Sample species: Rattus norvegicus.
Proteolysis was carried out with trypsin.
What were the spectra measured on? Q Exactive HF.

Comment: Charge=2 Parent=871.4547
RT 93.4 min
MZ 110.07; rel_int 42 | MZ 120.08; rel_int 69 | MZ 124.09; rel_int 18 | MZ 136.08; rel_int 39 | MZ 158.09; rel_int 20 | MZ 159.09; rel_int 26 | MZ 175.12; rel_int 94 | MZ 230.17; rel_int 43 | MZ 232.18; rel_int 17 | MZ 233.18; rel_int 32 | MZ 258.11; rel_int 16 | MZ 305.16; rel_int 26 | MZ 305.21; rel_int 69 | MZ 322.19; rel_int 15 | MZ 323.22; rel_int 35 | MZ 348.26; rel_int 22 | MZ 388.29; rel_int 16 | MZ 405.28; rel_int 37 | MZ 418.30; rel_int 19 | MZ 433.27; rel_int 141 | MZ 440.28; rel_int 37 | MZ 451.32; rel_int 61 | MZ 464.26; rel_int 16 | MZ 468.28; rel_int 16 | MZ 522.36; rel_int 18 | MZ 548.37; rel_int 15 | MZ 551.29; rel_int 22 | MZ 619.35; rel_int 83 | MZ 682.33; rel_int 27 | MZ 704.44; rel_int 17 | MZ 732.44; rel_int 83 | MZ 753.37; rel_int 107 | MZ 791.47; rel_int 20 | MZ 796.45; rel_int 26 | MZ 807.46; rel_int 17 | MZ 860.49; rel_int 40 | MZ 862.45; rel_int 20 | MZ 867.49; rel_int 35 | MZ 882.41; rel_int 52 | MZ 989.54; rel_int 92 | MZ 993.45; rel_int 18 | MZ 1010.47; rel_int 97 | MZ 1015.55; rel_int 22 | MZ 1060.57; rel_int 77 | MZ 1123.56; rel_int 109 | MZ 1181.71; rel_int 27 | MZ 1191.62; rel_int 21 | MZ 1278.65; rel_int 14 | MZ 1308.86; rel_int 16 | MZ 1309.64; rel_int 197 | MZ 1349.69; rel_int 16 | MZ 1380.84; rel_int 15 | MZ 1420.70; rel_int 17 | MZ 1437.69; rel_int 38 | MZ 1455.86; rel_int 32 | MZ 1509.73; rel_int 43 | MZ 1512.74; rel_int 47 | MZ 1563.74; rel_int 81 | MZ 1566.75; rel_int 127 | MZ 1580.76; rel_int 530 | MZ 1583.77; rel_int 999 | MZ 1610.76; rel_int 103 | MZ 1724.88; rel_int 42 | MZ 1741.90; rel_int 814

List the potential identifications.
[TMTpro]-QWLQEAMSAAFR
Conf.: 99%

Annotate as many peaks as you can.
120.08 immonium F; 158.09 y1-NH3; 159.09 immonium W; 175.12 y1; 305.16 y2-NH3; 305.21 cleaved tag; 322.19 y2; 405.28 a1; 433.27 b1; 464.26 y4; 551.29 y5; 619.35 b2; 682.33 y6; 704.44 a3; 732.44 b3; 753.37 y7; 860.49 b4; 862.45 p-H2O²⁺; 882.41 y8; 989.54 b5; 993.45 y9-NH3; 1010.47 y9; 1060.57 b6; 1123.56 y10; 1191.62 b7; 1278.65 b8; 1309.64 y11; 1349.69 b9; 1741.90 p

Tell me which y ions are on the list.
y1, y2, y4, y5, y6, y7, y8, y9, y10 and y11.

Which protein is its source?
Hsp70-binding protein 1 (Hspbp1, Q6IMX7), residues 71 to 82.

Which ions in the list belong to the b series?
b1, b2, b3, b4, b5, b6, b7, b8 and b9.

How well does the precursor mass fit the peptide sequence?
Theoretical m/z 871.4544; mass error +0.4 ppm.